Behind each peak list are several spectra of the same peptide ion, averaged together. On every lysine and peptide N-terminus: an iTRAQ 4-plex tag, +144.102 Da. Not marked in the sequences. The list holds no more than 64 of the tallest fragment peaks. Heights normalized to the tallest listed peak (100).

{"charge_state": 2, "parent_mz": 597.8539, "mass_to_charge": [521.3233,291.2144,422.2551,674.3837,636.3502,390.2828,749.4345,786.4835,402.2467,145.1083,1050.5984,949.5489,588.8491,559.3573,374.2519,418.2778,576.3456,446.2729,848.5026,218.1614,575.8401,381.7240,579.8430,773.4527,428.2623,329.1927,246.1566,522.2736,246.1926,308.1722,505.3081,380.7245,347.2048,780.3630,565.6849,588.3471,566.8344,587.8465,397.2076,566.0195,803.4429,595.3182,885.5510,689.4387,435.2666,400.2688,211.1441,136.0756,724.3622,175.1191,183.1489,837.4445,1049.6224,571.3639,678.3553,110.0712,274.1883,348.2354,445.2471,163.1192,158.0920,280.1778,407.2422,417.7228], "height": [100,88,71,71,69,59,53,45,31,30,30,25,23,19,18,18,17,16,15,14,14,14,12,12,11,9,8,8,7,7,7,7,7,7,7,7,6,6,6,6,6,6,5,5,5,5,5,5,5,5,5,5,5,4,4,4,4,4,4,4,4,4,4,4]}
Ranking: {"TTVLDVMK": "99%"}
Modifications: only the fixed ones; Calculated mass: 1193.6933 Da; Matched intensity: 61%; Bond coverage: 7 of 7; Residues the ladder does not order: none
Peak labels:
| m/z | ion |
|---|---|
| 521.3233 | y3 |
| 291.2144 | y1 |
| 422.2551 | y2 |
| 674.3837 | b5 |
| 636.3502 | y4 |
| 749.4345 | y5 |
| 145.1083 | whole tag |
| 949.5489 | y7 |
| 588.8491 | prec-18(2+) |
| 559.3573 | b4 |
| 418.2778 | a3 |
| 446.2729 | b3 |
| 848.5026 | y6 |
| 218.1614 | a1 |
| 773.4527 | b6 |
| 428.2623 | b3-18 |
| 329.1927 | b2-18 |
| 246.1566 | b1 |
| 347.2048 | b2 |
| 274.1883 | y1-17 |

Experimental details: Organism: Plasmodium falciparum. MS2 fragmentation method: HCD.